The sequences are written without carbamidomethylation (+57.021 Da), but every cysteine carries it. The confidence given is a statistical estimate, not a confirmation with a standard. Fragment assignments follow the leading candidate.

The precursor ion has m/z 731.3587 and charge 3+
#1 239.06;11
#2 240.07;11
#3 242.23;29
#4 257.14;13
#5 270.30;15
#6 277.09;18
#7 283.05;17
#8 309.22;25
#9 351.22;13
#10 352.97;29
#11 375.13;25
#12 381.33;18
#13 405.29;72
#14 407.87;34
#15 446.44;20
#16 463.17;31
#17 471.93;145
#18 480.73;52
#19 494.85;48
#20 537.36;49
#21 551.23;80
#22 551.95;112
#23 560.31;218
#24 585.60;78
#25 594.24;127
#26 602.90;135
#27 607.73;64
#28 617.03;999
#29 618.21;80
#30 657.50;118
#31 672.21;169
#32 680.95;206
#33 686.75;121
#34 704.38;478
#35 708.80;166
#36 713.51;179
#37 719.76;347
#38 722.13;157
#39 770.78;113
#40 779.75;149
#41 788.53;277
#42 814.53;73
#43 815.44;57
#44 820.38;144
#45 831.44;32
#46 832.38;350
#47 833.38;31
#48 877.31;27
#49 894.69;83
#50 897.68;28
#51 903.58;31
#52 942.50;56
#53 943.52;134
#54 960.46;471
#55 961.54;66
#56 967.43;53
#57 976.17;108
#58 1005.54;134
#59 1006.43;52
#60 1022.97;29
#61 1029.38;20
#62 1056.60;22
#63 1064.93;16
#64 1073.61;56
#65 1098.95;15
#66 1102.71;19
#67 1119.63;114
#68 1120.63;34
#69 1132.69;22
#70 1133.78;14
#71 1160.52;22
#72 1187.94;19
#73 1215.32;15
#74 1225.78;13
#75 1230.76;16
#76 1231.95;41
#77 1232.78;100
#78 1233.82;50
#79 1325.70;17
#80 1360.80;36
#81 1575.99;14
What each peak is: 242.23 [y2], 309.22 [y5^2], 405.29 [y3], 480.73 [y8^2], 537.36 [y9^2], 551.23 [b9-18^2], 560.31 [b9^2], 594.24 [y10^2], 617.03 [b10^2], 657.50 [b5], 672.21 [b11-18^2 or b11-17^2], 680.95 [b11^2], 686.75 [y12^2], 704.38 [y6], 779.75 [b13-18^2 or b13-17^2], 788.53 [b13^2], 820.38 [b6], 832.38 [y7], 833.38 [y7 13C], 894.69 [b15^2], 942.50 [y8-18], 943.52 [y8-17], 960.46 [y8], 961.54 [y8 13C], 976.17 [b16^2], 1005.54 [b8], 1006.43 [b8 13C], 1056.60 [y9-17], 1073.61 [y9], 1119.63 [b9], 1120.63 [b9 13C], 1232.78 [b10], 1233.82 [b10 13C], 1360.80 [b11]
Top candidate: TLR[Label:13C(6)15N(4)]EFYGQNIQQSPDYGR[Label:13C(6)15N(4)] (very high)
Formula: C83[13C]12H142N20[15N]8O31
Theoretical neutral mass: 2191.0561 Da
Cleavages seen: 10 of 17
Source protein: Aldehyde dehydrogenase (NWMN_1858, A0A0H3KDU5)
Position in protein: 267-284
Species: Staphylococcus aureus
Measured neutral mass: 2191.054 Da

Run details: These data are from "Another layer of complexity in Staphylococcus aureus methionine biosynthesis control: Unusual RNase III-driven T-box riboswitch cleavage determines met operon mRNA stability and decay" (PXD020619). The sample derives from Staphylococcus aureus subsp. aureus str. Newman. Conditions of this sample: strain: Newman; material: cells; medium: chemically defined medium without methionine; treatment: methionine addition after methionine deprivation; dose: 10 mM methionine. The protease used was trypsin. MS2 resolution: low (0.5 m/z tolerance).